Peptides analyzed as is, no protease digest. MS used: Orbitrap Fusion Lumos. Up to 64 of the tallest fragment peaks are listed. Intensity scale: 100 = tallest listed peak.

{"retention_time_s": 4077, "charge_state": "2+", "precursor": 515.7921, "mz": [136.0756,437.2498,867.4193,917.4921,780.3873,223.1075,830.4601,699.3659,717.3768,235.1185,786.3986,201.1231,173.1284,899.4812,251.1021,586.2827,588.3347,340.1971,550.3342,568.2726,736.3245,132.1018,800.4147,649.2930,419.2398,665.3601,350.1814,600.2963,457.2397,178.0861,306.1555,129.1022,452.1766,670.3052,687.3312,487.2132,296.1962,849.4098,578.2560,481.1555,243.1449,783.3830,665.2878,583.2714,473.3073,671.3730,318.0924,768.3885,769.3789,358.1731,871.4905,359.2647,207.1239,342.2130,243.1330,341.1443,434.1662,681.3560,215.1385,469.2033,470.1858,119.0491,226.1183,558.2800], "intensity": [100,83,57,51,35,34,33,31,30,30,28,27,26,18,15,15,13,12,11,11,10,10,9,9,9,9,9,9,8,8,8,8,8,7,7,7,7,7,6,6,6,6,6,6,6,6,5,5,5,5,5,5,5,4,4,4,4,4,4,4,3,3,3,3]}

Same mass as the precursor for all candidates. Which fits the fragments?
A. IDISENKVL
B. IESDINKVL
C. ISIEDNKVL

C.

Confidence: near certain
Peak identities: y1 (132.10) | a2 (173.13) | b2 (201.12) | b3-H2O (296.20) | NKV internal (342.21) | DNK internal (358.17) | y3 (359.26) | DNKV internal (457.24) | y4 (473.31) | EDNK internal (487.21) | b5 (558.28) | y5 (588.33) | y6-H2O (699.37) | y6 (717.38) | b7-NH3 (783.38) | b7 (800.41) | y7 (830.46) | a8 (871.49) | b8 (899.48) | y8 (917.49)
Probably mixed in: YSDDIPHAL/2 at m/z 515.74, with b2 (251.10) | y3 (340.20) | y4 (437.25) | b4 (481.16) | y5 (550.33) | y6 (665.36) | y7 (780.39) | y8 (867.42)